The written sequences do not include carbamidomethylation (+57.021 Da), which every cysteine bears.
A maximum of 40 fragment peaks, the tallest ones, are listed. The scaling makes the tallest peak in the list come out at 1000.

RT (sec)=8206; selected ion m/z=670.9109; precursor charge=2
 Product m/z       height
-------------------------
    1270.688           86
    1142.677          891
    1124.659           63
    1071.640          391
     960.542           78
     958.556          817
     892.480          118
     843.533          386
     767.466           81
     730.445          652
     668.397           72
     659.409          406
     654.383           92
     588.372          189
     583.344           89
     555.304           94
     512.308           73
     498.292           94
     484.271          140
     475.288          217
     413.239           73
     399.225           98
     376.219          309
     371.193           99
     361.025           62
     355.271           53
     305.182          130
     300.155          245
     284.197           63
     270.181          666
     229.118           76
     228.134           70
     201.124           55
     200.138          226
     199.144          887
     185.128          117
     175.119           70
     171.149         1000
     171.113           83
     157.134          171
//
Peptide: VVALDLAALVAGTK (prob. 99%)
Modified residues: none | Precursor mass error: -0.2 ppm | Explained intensity: 86% | Backbone bonds with an ion: 10 of 13
Matched peaks: 157.134 internal AL-CO | 171.113 internal VA | 171.149 a2 | 185.128 internal AL | 199.144 b2 | 201.124 internal LD-CO | 228.134 internal VAG | 229.118 internal LD | 270.181 b3 | 284.197 internal VAL | 300.155 internal ALD | 305.182 y3 | 371.193 internal DLAA | 376.219 y4 | 399.225 internal VALD | 413.239 internal ALDL | 475.288 y5 | 498.292 b5 | 588.372 y6 | 659.409 y7 | 730.445 y8 | 843.533 y9 | 958.556 y10 | 1071.640 y11 | 1124.659 y12-H2O | 1142.677 y12

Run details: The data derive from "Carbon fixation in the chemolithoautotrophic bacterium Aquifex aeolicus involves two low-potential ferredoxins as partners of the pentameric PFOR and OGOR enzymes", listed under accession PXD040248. The analysed material came from Aquifex aeolicus. The protease used was trypsin. Mass spectrometer: Q Exactive. Fragmentation method: HCD.